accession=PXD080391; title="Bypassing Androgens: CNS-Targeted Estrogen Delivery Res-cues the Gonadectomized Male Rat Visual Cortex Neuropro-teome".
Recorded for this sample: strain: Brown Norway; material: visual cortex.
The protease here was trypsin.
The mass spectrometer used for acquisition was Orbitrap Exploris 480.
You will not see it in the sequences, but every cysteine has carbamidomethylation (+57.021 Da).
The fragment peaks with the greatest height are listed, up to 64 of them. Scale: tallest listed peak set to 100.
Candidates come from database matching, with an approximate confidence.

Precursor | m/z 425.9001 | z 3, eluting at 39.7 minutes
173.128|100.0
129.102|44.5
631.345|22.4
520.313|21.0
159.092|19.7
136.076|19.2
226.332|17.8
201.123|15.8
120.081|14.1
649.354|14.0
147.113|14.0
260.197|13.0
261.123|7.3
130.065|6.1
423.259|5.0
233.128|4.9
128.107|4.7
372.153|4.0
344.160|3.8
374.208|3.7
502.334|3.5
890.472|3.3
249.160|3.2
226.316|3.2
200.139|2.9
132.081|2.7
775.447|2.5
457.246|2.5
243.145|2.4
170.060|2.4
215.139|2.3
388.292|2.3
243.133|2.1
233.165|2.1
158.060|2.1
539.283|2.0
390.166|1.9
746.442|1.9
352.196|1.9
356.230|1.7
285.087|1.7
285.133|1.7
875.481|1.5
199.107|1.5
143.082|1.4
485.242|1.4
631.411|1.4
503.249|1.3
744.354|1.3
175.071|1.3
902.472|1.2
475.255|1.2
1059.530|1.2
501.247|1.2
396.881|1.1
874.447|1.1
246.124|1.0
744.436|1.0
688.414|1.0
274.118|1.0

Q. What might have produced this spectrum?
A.
1. AKWDSWNKLK (secure)

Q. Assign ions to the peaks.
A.
129.102,y1-H2O
147.113,y1
159.092,imm(W)
200.139,b2
260.197,y2
388.292,y3
501.247,b4
502.334,y4
688.414,y5
775.447,y6
890.472,y7
1059.530,y8-NH3

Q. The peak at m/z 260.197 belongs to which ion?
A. Peak m/z 260.197 -> y2: the last 2 residues (LK), charge 1+.

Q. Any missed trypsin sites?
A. Missed cleavages: 2; C-terminal to K2 and K8.

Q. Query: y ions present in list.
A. y1, y2, y3, y4, y5, y6 and y7.

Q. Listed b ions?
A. b2 and b4.